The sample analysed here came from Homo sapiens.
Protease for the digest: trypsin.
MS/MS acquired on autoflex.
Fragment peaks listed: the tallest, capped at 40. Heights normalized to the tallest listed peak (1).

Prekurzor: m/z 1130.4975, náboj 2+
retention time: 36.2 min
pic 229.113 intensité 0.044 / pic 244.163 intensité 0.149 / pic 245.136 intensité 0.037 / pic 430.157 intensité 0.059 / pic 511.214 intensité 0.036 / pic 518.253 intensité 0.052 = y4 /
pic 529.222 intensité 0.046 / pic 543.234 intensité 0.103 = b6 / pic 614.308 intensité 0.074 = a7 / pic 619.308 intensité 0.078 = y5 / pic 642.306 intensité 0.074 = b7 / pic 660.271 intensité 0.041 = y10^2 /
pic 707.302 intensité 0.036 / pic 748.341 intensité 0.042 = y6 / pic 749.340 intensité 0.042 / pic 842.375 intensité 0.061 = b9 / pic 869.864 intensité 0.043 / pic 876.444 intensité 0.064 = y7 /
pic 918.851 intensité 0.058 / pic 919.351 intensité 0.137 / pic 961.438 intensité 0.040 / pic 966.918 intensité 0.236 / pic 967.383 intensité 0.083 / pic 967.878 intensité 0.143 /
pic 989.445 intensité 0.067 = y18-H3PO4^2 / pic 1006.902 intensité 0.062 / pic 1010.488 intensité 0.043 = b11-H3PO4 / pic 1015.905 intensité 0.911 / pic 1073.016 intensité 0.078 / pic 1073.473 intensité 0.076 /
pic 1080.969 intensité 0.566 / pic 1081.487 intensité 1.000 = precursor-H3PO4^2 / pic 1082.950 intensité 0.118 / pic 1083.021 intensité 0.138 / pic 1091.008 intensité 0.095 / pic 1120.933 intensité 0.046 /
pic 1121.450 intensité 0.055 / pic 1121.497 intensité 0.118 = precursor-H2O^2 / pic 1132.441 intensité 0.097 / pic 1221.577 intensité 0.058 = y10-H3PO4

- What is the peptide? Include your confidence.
  IAGGDEVAEVS[Phospho]FEKETQENK - 99%

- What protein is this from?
  Kinesin-like protein KIF13B (KIF13B, Q9NQT8), residues 848 to 867.

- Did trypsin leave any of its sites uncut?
  1: after K14.

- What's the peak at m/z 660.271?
  That's y10^2 at m/z 660.271, in other words the last 10 residues (SFEKETQENK), charge 2+.

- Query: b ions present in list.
  b6, b7 and b9.